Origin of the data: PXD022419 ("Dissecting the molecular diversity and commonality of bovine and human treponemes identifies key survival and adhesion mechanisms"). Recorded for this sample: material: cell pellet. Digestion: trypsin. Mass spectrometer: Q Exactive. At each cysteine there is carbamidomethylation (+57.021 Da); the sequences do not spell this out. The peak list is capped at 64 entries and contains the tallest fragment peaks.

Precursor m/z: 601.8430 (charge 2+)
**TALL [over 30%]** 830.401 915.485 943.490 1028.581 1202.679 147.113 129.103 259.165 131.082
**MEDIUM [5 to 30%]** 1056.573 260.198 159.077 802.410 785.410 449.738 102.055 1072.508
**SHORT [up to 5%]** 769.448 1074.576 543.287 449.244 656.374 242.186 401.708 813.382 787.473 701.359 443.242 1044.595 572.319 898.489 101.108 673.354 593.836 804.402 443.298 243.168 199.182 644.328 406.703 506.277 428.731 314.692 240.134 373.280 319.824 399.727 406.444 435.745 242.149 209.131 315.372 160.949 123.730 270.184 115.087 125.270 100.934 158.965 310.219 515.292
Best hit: SAEKREEILK
Assignment confidence: 0.99
Explained intensity: 71%; Observed mass: 1201.671 Da
Fragment assignments: [(147.11, "y1"), (260.20, "y2"), (373.28, "y3"), (787.47, "y6"), (159.08, "b2"), (572.32, "b5"), (701.36, "b6"), (830.40, "b7"), (943.49, "b8"), (1056.57, "b9"), (129.10, "y1-H2O"), (242.19, "y2-H2O"), (243.17, "y2-NH3"), (813.38, "b7-NH3"), (406.70, "b7-H2O++"), (131.08, "a2"), (802.41, "a7"), (1028.58, "a9"), (1202.68, "p"), (543.29, "EKRE internal"), (101.11, "imm K"), (102.06, "imm E")]